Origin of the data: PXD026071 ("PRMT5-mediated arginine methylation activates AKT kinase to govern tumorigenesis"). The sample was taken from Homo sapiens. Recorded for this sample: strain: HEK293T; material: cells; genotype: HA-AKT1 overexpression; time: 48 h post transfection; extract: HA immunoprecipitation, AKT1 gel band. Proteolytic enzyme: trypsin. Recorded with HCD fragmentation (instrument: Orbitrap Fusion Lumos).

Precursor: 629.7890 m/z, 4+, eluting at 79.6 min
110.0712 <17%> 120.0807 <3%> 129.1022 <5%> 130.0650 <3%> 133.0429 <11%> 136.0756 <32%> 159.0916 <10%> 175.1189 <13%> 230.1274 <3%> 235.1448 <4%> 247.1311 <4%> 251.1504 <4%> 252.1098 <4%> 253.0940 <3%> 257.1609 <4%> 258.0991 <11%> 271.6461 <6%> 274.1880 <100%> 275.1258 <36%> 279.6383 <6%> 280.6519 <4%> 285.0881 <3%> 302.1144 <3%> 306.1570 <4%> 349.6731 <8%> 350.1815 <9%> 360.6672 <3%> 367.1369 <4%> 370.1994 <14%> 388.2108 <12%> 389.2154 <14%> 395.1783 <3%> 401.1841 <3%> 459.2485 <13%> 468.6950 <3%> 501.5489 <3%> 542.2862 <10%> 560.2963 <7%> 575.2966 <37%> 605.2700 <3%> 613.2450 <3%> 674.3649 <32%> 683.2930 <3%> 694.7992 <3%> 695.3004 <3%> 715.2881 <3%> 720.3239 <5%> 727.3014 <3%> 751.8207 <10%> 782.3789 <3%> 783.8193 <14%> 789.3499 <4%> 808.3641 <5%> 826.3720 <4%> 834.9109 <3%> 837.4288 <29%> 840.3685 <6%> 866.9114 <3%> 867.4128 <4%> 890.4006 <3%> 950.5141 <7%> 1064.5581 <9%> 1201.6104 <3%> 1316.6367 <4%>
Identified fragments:
175.1189: y(1) +R
274.1880: y(2) +V
389.2154: y(3) +D
575.2966: y(4) +W
674.3649: y(5) +V
837.4288: y(6) +Y
950.5141: y(7) +I
1064.5581: y(8) +N
1201.6104: y(9) +H
1316.6367: y(10) +D
275.1258: b(2) +HH
388.2108: b(3) +L
459.2485: b(4) +A
230.1274: b(4)^2+
560.2963: b(5) +T
280.6519: b(5)^2+
720.3239: b(6) +C[+57.0215]
360.6672: b(6)^2+
783.8193: b(13)^2+
840.3685: b(14)^2+ +I
257.1609: y(2)-NH3
279.6383: y(4)-NH3^2+
890.4006: y(14)-NH3^2+
370.1994: b(3)-H2O
542.2862: b(5)-H2O
271.6461: b(5)-H2O^2+
789.3499: b(7)-H2O
395.1783: b(7)-H2O^2+
468.6950: b(8)-H2O^2+
247.1311: a(2)
251.1504: int(HL)
252.1098: int(HN)
253.0940: int(DH)
302.1144: int(WD)
367.1369: int(DHN)
401.1841: int(VWD)
110.0712: Imm-H
133.0429: Imm-C(cam)
136.0756: Imm-Y
159.0916: Imm-W
Likeliest peptide: HHLATC[+57.0215]SM[+15.9949]M[+15.9949]VDHNIYVWDVR
Conf.: 99%
Not ruled out: none found
Mods: carbamidomethylation on C6, oxidation on M8 and oxidation on M9 | Elemental formula: C108H162N32O32S3 | Theoretical neutral mass: 2515.1195 Da | Precursor mass error: +2.9 ppm | Backbone bonds with an ion: 15 of 19 | Protein: GATOR2 complex protein WDR24 (WDR24, Q96S15) | Location: 265-284 | Organism: Homo sapiens | Neutral mass: 2515.127 Da